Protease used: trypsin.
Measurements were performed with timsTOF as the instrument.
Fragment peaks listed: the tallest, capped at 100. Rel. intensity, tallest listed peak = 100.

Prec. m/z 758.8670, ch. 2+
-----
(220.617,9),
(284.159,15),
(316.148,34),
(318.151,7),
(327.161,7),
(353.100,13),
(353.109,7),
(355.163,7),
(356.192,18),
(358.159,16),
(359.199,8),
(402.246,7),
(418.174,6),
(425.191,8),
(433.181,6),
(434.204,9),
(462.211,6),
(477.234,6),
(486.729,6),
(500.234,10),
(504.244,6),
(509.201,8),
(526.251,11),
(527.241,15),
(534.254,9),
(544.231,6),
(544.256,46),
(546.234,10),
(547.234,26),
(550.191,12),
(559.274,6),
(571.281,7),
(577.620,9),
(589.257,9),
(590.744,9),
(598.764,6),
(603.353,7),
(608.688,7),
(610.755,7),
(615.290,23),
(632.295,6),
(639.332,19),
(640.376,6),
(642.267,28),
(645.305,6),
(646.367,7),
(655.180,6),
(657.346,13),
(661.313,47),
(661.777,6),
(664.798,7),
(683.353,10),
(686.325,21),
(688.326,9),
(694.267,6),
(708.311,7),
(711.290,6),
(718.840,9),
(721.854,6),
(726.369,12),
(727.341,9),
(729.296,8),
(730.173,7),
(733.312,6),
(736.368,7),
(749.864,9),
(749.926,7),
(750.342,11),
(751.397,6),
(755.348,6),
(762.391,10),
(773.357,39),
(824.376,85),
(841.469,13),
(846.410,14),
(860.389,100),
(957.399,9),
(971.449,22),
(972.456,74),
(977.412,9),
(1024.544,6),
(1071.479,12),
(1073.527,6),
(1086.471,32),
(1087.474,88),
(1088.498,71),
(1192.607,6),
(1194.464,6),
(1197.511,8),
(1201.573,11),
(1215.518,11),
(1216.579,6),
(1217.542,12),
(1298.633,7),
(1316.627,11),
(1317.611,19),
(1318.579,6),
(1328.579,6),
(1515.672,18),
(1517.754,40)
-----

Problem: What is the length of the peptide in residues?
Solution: A total of 14 residues.

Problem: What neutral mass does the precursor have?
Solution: In daltons, 1515.719, from (m/z − 1.00728) × 2.

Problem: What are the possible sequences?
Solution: TVDLDLSSAC[Carbamidomethyl]VHSI
Confidence: confident

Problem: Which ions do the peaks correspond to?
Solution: 316.148 b3, 356.192 y3, 418.174 int SAC[Carbamidomethyl]V, 526.251 b5-H2O, 544.256 b5, 615.290 y5, 639.332 b6-H2O, 657.346 b6, 686.325 y6, 726.369 b7-H2O, 749.864 p-H2O^2+, 755.348 y7-H2O, 773.357 y7, 860.389 y8, 1088.498 y10, 1201.573 y11
Probable second peptide in the scan: TSLEDFYLDEER, 2+, precursor 758.84. Ions: 546.234 b5, 661.313 y5, 824.376 y6, 971.449 y7, 1086.471 y8, 1215.518 y9